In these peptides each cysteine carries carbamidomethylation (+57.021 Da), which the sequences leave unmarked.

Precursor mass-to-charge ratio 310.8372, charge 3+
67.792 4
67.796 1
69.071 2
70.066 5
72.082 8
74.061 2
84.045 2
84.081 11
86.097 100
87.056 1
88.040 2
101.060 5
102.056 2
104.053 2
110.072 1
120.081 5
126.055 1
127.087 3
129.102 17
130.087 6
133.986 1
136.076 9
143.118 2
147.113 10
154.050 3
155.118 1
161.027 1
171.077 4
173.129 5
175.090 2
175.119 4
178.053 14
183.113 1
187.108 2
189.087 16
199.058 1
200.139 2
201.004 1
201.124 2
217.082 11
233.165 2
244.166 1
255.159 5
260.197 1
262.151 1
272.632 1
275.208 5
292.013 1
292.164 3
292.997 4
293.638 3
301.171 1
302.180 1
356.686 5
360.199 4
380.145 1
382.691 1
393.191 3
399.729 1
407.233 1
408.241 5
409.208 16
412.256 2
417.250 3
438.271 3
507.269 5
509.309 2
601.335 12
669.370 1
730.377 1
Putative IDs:
#1 LSEYYKK 0.99
Modifications: none
Calculated monoisotopic mass: 929.4858 Da
Precursor mass error: +4.2 ppm
Explained intensity: 65%
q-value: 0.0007
From protein: Uncharacterized protein (WBGene00111438, A0A454XUG5)
Protein positions: 1520-1526
Species: Pristionchus pacificus
Residues the ladder does not order: none
Ion assignments: 74.061 is y1^2 | 84.045 is imm E-H2O | 84.081 is imm K-NH3 | 86.097 is imm L/I | 102.056 is imm E | 129.102 is y1-H2O | 130.087 is y1-NH3 | 136.076 is imm Y | 147.113 is y1 | 173.129 is a2 | 183.113 is b2-H2O | 189.087 is int. SE-CO | 201.124 is b2 | 217.082 is int. SE | 275.208 is y2 | 292.164 is int. YK | 301.171 is y4^2 | 356.686 is y5-H2O^2 | 380.145 is int. SEY | 409.208 is y6^2 | 438.271 is y3 | 601.335 is y4 | 730.377 is y5

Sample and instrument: Species listed for the study: Caenorhabditis briggsae and Pristionchus pacificus. The peptides come from proteins digested with trypsin. Fragmentation was carried out by HCD, with Q Exactive Plus as the instrument.